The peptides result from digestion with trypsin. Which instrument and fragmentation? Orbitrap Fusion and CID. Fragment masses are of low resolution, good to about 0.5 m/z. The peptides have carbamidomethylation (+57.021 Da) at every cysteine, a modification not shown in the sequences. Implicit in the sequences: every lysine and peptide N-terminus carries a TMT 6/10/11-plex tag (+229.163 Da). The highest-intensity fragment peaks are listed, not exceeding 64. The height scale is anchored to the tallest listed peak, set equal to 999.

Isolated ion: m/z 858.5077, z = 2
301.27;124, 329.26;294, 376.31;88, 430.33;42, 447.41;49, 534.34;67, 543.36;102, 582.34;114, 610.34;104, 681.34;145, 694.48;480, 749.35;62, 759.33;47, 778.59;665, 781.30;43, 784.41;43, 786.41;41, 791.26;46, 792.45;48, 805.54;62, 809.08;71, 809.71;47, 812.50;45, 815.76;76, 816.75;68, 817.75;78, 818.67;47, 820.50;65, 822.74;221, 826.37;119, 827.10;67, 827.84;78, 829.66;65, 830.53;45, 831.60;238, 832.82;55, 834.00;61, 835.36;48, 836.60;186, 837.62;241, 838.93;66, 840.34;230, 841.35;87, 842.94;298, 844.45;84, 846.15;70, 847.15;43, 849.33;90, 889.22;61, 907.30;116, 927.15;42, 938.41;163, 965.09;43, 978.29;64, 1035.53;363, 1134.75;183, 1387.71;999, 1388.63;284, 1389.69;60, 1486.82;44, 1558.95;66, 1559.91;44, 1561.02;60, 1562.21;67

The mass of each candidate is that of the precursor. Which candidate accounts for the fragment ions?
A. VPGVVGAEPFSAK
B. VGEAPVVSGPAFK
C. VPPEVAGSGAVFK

Candidate A, VPGVVGAEPFSAK. b and y ions matched to peaks: 15 for A, 5 for B and 8 for C.

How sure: 0.99
Peaks accounted for:
301.27	a1
329.26	b1
376.31	y1
430.33	y2-NH3
447.41	y2
534.34	y3
582.34	b4
681.34	y4 or b5
694.48	y12++
778.59	y5
849.33	p-H2O++
907.30	y6
938.41	b8
1035.53	y8
1134.75	y9
1387.71	y12
1388.63	y12 13C